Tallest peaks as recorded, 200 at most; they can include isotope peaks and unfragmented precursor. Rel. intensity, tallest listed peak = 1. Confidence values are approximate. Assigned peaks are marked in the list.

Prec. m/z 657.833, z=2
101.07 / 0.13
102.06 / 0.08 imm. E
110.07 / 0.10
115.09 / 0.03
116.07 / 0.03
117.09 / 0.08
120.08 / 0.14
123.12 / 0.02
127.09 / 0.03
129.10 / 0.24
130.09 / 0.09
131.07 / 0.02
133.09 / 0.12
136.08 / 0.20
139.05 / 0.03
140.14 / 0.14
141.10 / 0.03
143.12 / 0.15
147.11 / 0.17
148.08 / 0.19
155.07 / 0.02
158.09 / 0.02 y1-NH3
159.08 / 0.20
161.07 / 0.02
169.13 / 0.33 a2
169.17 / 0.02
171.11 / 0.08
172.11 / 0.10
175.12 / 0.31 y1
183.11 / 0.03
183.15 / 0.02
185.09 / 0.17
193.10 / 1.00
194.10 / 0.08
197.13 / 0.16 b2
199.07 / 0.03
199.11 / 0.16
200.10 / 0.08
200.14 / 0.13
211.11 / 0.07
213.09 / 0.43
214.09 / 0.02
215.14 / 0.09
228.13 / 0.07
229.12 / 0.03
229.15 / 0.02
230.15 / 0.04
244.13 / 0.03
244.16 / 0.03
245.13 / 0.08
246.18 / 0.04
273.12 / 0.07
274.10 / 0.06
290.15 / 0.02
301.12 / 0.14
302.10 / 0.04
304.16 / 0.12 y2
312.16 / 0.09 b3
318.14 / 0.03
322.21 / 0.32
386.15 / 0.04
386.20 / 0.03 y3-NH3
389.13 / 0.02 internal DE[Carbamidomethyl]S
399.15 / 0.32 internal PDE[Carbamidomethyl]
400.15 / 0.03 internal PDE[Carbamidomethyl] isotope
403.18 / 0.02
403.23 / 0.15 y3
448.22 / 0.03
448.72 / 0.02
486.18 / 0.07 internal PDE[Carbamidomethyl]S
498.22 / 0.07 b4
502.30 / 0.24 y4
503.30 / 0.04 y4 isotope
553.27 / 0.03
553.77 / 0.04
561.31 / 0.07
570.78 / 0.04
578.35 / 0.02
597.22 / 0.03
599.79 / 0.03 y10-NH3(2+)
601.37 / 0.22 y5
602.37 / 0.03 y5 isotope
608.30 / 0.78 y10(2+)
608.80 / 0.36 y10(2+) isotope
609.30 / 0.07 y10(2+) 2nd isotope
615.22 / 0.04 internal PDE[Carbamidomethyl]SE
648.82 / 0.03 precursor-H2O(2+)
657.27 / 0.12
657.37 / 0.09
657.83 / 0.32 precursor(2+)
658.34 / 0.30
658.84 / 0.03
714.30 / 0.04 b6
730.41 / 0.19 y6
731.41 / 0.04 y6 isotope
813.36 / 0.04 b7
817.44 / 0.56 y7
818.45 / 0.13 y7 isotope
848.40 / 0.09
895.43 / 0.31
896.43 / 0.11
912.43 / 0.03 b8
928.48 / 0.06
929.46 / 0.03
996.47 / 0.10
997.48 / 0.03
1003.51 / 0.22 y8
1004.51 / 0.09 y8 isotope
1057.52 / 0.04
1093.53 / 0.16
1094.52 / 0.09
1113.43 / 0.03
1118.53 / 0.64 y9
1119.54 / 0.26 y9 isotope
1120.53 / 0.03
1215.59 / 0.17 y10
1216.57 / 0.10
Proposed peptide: VPDE[Carbamidomethyl]SEVVVER
Probability: 90%
Backbone bonds with an ion: 10 of 10
Source protein: Protein-glutamine gamma-glutamyltransferase E (TGM3, Q08188)
Position in protein: 578-588

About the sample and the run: The biological source of the sample is Homo sapiens. Sample conditions: material: skin stratum corneum (tape strip); clinical group: normal skin. Proteins were digested with trypsin. Fragmentation was carried out by HCD, with Q Exactive as the instrument.